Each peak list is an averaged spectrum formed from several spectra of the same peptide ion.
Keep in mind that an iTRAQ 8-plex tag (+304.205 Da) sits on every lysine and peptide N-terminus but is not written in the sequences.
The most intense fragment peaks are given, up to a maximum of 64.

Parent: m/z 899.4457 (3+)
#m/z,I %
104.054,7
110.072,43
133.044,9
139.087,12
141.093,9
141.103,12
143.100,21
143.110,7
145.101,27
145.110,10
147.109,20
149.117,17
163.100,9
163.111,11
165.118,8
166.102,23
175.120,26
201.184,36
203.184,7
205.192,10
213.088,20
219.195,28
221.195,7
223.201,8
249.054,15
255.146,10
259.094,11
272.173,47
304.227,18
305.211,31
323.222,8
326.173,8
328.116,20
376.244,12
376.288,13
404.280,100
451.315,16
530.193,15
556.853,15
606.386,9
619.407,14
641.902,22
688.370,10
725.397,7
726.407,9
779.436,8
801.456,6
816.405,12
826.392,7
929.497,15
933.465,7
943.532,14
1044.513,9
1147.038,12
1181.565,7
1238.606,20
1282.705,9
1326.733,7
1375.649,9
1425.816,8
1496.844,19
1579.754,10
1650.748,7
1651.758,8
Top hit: VPDDMAIAGFHGHDIGQVMEPR (high)
PTMs: only the fixed ones; Formula: C110[13C]7H182N33[15N]O35S2; Stretches of unproven order: P2-A6, G9-F10, G16-E20
Peaks accounted for:
104.054 immonium M
110.072 immonium H
175.120 y1
255.146 y2-NH3
272.173 y2
305.211 whole tag
328.116 PDD internal
376.288 a1
404.280 b1
530.193 PDDMA internal
816.405 y7
929.497 y8
933.465 b6
1044.513 y9
1147.038 y21++
1181.565 y10
1238.606 y11
1375.649 y12
1579.754 y14
1650.748 y15
1651.758 y15 13C

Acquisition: Sample source (organism): Escherichia coli. Spectra were acquired by HCD fragmentation.